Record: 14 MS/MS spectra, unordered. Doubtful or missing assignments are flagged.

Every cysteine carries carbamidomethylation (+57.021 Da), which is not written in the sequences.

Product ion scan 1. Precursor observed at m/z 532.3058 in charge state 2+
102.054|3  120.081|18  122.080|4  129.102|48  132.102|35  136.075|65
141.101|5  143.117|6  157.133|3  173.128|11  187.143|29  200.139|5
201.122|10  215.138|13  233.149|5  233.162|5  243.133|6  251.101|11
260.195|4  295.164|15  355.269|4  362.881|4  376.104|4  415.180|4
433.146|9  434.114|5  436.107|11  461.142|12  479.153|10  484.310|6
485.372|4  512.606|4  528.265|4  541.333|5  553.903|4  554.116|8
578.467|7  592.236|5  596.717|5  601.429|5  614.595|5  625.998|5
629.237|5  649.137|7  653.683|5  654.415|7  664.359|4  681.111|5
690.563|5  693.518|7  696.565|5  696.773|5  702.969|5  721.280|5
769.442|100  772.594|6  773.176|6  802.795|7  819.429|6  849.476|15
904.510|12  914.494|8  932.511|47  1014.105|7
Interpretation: KLLEGLDYL
Reliability: almost certain
Not ruled out: none
Modifications: none; Calculated monoisotopic mass: 1062.5961 Da; Explained intensity: 47%; Neutral mass: 1062.597 Da
Explained peaks:
Imm-E	102.05
y1	132.10
Imm-Y	136.08
internal-LE-CO	215.14
internal-LE	243.13
y2	295.16
b3	355.27
internal-EGLD	415.18
b4	484.31
b5	541.33
b6	654.42
b7	769.44
a8	904.51
b8-H2O	914.49
b8	932.51

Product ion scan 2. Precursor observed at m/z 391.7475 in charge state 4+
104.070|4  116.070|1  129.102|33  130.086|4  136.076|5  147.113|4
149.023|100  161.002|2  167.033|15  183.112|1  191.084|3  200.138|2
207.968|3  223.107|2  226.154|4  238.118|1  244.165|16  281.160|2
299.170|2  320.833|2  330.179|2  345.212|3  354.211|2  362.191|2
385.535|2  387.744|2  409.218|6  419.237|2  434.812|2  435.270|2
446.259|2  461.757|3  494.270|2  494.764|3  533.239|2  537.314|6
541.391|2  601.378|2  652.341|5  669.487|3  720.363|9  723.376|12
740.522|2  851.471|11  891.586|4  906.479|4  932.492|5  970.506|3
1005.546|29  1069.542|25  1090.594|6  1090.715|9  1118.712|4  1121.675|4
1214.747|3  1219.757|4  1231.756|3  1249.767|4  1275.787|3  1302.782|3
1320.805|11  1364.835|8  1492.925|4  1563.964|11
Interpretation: AKKRKKKSYTTPK
Reliability: almost certain
Not ruled out: none
Modifications: none; Calculated monoisotopic mass: 1562.9620 Da; Explained intensity: 30%; Neutral mass: 1562.961 Da
Explained peaks:
y1-H2O	129.10
y1-NH3	130.09
Imm-Y	136.08
y1	147.11
b2-NH3	183.11
b2	200.14
y2-H2O	226.15
y2	244.17
y3	345.21
b7²⁺	434.81
y4	446.26
b10-H2O²⁺	601.38
b6	740.52
a9	1090.72
b9	1118.71
b10	1219.76
b11	1320.81
y11	1364.84
y12	1492.93
precursor	1563.96

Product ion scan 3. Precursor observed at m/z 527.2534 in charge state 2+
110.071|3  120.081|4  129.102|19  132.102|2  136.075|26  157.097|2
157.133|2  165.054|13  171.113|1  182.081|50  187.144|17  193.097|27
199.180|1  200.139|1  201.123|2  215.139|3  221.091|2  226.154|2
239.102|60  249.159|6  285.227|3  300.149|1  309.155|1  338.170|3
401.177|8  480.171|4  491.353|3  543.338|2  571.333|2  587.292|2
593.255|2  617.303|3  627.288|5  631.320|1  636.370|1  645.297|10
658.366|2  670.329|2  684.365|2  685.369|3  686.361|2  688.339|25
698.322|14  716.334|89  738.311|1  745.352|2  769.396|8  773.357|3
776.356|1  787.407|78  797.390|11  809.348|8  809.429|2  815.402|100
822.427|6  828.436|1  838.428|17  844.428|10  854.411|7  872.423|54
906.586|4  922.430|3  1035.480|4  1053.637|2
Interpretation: EDRPFAVGY
Reliability: almost certain
Not ruled out: none
Modifications: none; Calculated monoisotopic mass: 1052.4927 Da; Explained intensity: 77%; Neutral mass: 1052.492 Da
Explained peaks:
Imm-F	120.08
internal-VG-CO	129.10
Imm-Y	136.08
internal-VG	157.10
internal-AV	171.11
y1	182.08
y2-H2O	221.09
y2	239.10
y3	338.17
b3	401.18
a5	617.30
b5-H2O	627.29
b5	645.30
a6	688.34
b6-H2O	698.32
b6	716.33
a7	787.41
b7-H2O	797.39
y7	809.43
b7	815.40
a8	844.43
b8-H2O	854.41
b8	872.42

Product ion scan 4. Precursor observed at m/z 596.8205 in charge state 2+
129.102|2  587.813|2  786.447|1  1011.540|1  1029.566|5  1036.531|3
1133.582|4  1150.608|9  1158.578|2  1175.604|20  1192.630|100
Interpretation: RPYGRRPQY
Reliability: highly likely
Not ruled out: none
Modifications: none; Calculated monoisotopic mass: 1191.6261 Da; Explained intensity: 72%; Neutral mass: 1191.626 Da
Explained peaks:
precursor-H2O²⁺	587.81
b6	786.45
b8	1011.54
y8	1036.53
precursor	1192.63

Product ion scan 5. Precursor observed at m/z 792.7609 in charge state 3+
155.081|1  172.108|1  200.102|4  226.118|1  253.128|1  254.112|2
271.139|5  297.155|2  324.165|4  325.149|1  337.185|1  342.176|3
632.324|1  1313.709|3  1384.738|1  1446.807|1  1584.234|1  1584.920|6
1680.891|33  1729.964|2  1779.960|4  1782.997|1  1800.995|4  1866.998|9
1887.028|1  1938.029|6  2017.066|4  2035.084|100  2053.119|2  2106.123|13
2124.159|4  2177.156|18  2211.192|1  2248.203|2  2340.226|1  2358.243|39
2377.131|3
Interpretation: QAAAPASVPAQAPKRTQAPTKASE
Reliability: highly likely
Not ruled out: none
Modifications: none; Calculated monoisotopic mass: 2375.2557 Da; Explained intensity: 78%; Neutral mass: 2375.261 Da
Explained peaks:
a2	172.11
b2	200.10
b3-H2O	253.13
b3-NH3	254.11
b3	271.14
internal-PAQ	297.16
b4-H2O	324.17
b4-NH3	325.15
b4	342.18
y6	632.32
y12	1313.71
y13	1384.74
y16	1680.89
y17	1779.96
y18	1867.00
y19	1938.03
y20-H2O	2017.07
y20	2035.08
b21-H2O	2053.12
y21	2106.12
b22-H2O	2124.16
y22	2177.16
b23-H2O	2211.19
y23	2248.20

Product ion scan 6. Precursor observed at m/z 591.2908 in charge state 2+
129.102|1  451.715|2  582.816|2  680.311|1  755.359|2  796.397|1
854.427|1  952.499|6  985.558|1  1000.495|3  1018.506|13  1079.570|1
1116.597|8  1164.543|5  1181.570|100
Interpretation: NDRVMRVEY
Reliability: highly likely
Not ruled out: none
Modifications: none; Calculated monoisotopic mass: 1180.5659 Da; Explained intensity: 78%; Neutral mass: 1180.567 Da
Explained peaks:
y5-NH3	680.31
b6-NH3	755.36
y6	796.40
b7-NH3	854.43
y7	952.50
b8	1000.50
precursor	1181.57

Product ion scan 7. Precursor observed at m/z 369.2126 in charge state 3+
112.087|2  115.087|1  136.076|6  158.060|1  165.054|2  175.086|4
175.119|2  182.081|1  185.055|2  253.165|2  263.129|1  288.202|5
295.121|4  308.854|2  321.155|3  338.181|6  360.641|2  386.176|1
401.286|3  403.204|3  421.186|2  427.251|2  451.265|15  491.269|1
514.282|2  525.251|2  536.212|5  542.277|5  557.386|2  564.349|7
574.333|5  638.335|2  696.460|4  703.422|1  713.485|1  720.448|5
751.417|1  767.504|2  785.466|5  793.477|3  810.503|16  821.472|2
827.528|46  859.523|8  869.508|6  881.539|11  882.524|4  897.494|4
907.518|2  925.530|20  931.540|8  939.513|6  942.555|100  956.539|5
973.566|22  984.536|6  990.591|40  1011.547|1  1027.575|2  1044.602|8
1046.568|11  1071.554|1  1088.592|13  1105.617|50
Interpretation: DNRRIIRY
Reliability: almost certain
Not ruled out: none
Modifications: none; Calculated monoisotopic mass: 1104.6152 Da; Explained intensity: 36%; Neutral mass: 1104.616 Da
Explained peaks:
Imm-R-NH3	112.09
Imm-Y	136.08
y1	182.08
b4-NH3²⁺	263.13
y2-NH3	321.16
y2	338.18
b3	386.18
internal-NRR	427.25
y3	451.27
a4	514.28
b4-NH3	525.25
b4	542.28
y4	564.35
b5-NH3	638.34
y5-NH3	703.42
y5	720.45
b6-NH3	751.42
y6-NH3	859.52
b7-NH3	907.52
y7-NH3	973.57
y7	990.59
precursor	1105.62

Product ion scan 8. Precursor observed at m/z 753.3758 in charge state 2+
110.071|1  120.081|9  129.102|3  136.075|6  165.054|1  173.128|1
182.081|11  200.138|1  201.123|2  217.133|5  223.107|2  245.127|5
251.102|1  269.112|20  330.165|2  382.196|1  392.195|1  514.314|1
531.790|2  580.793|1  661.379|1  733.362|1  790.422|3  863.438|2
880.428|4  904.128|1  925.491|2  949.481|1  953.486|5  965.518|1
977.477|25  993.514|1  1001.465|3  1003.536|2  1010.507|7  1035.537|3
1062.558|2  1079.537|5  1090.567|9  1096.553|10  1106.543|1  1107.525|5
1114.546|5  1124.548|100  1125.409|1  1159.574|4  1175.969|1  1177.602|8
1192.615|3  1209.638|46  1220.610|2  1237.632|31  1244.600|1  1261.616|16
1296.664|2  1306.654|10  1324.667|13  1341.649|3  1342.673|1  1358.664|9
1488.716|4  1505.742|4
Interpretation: FPFLREYGNISY
Reliability: almost certain
Not ruled out: none
Modifications: none; Calculated monoisotopic mass: 1504.7351 Da; Explained intensity: 79%; Neutral mass: 1504.737 Da
Explained peaks:
Imm-F	120.08
Imm-Y	136.08
internal-IS-CO	173.13
y1	182.08
internal-IS	201.12
a2	217.13
b2	245.13
y2-H2O	251.10
y2	269.11
y3	382.20
b3	392.20
internal-PFLR	514.31
b5	661.38
b6	790.42
a7	925.49
b7	953.49
y8	1001.47
b8	1010.51
a9	1096.55
b9-H2O	1106.54
b9-NH3	1107.53
y9	1114.55
b9	1124.55
a10	1209.64
b10-NH3	1220.61
b10	1237.63
y10-NH3	1244.60
y10	1261.62
a11	1296.66
b11-H2O	1306.65
b11	1324.67
y11-NH3	1341.65
y11	1358.66
precursor	1505.74

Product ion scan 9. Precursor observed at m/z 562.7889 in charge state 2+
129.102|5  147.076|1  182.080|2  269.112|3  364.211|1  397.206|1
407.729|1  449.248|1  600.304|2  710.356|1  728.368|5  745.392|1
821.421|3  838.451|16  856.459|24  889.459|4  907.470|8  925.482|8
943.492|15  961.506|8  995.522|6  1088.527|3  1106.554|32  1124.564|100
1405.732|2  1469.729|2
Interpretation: EGKREQKSY
Reliability: almost certain
Not ruled out: none
Modifications: none; Calculated monoisotopic mass: 1123.5622 Da; Explained intensity: 72%; Neutral mass: 1123.563 Da
Explained peaks:
y1	182.08
y2	269.11
y3	397.21
b5	600.30
b6-H2O	710.36
b6	728.37
b7-H2O	838.45
b7	856.46
b8-H2O	925.48
b8	943.49
y8	995.52
precursor	1124.56

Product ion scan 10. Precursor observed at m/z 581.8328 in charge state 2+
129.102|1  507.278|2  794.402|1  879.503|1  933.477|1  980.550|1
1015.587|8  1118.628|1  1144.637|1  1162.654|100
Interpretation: IVRLERETF
Reliability: about even
Not ruled out: none
Neutral mass: 1161.651 Da
Explained peaks:
y6	794.40
b7-NH3	879.50
y7-NH3	933.48
b8-NH3	980.55
precursor	1162.65

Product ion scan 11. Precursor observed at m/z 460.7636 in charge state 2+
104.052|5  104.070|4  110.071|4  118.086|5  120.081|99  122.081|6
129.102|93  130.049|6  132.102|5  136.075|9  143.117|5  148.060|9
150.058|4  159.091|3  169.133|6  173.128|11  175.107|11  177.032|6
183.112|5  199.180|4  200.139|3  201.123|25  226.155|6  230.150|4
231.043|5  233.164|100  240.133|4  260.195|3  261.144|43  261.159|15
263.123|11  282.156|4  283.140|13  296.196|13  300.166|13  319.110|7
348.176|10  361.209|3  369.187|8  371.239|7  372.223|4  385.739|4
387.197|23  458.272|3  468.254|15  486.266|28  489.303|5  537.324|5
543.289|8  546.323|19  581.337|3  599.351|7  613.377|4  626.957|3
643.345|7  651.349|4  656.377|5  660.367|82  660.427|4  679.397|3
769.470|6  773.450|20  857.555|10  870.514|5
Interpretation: FLNGKSVGV
Reliability: almost certain
Not ruled out: none
Modifications: none; Calculated monoisotopic mass: 919.5127 Da; Explained intensity: 47%; Neutral mass: 919.513 Da
Explained peaks:
y1	118.09
Imm-F	120.08
y2	175.11
a2	233.16
b2	261.16
internal-NGK	300.17
y4	361.21
internal-GKSV	372.22
internal-NGKS	387.20
y5	489.30
b5-NH3	543.29
y6	546.32
y7-NH3	643.35
y7	660.37
y8	773.45

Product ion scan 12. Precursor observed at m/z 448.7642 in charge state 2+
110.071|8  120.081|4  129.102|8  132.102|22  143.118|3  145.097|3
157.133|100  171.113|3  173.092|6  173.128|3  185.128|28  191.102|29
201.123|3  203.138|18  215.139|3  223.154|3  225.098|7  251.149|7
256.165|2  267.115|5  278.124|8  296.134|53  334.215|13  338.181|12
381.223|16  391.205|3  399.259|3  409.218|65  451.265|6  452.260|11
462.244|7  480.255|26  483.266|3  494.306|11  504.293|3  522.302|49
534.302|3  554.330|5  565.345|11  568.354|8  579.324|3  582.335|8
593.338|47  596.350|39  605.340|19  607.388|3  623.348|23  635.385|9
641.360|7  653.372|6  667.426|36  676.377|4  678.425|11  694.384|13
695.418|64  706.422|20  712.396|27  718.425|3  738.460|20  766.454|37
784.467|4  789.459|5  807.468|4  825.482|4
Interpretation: ALASHILTA
Reliability: almost certain
Not ruled out: none
Modifications: none; Calculated monoisotopic mass: 895.5127 Da; Explained intensity: 54%; Neutral mass: 895.514 Da
Explained peaks:
Imm-H	110.07
a2	157.13
y2-H2O	173.09
b2	185.13
y2	191.10
b3	256.17
internal-ASH-H2O	278.12
internal-ASH	296.13
internal-SHI	338.18
y4-H2O	399.26
internal-LASH	409.22
internal-SHIL	451.27
a5	452.26
b5-H2O	462.24
b5	480.26
y5	554.33
a6	565.35
b6	593.34
y6-H2O	623.35
y6	641.36
a7	678.43
y7-H2O	694.38
b7	706.42
y7	712.40
b8-H2O	789.46
b8	807.47
y8	825.48

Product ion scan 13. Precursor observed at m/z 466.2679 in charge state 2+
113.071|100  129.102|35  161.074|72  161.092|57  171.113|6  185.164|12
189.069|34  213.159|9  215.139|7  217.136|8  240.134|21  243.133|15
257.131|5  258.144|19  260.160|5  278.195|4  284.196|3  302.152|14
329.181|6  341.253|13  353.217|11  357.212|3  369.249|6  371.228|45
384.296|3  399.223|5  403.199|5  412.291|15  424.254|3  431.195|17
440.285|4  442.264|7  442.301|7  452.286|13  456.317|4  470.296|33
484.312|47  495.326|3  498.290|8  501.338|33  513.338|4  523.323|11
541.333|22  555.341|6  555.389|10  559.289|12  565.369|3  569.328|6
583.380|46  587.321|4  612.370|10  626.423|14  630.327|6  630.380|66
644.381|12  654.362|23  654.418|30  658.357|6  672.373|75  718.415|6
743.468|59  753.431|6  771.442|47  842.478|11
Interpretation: GMIEKLVAA
Reliability: almost certain
Not ruled out: none
Modifications: none; Calculated monoisotopic mass: 930.5208 Da; Explained intensity: 67%; Neutral mass: 930.521 Da
Explained peaks:
a2	161.07
y2	161.09
internal-VA	171.11
internal-LV-CO	185.16
b2	189.07
internal-LV	213.16
internal-IE-CO	215.14
internal-EK-H2O	240.13
internal-IE	243.13
internal-EK	258.14
y3	260.16
internal-LVA	284.20
b3	302.15
internal-KLV	341.25
internal-IEK-H2O	353.22
internal-IEK	371.23
a4	403.20
internal-KLVA	412.29
b4	431.20
internal-EKLV	470.30
y5-NH3	484.31
y5	501.34
b5	559.29
y6-H2O	612.37
y6	630.38
a6	644.38
b6-H2O	654.36
b6	672.37
y7	743.47
b7-H2O	753.43
b7	771.44
b8	842.48

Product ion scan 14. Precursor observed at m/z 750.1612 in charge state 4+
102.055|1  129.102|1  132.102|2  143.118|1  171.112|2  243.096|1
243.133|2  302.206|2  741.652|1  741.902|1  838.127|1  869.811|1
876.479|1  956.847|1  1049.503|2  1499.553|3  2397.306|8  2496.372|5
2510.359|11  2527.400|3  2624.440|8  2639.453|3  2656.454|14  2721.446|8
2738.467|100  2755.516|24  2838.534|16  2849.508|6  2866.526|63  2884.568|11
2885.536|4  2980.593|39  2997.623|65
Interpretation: (+42.01)-AEVEQKKKRTFRKFTYRGVDLDQL
Reliability: highly likely
Not ruled out: none
Modifications: acetylation on the N-terminus; Calculated monoisotopic mass: 2996.6196 Da; Explained intensity: 80%; Neutral mass: 2996.616 Da
Explained peaks:
Imm-E	102.06
y1	132.10
b2	243.10
y2-NH3	243.13
b20	2510.36
y20	2527.40
y21-NH3	2639.45
y21	2656.45
b22-NH3	2721.45
b22	2738.47
y22	2755.52
a23	2838.53
b23-NH3	2849.51
b23	2866.53
y23	2884.57
precursor	2997.62

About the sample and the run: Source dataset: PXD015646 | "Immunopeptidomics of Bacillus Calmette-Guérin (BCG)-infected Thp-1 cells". The experiment did not involve protease digestion of the sample. For these measurements the instrument was Orbitrap Fusion Lumos.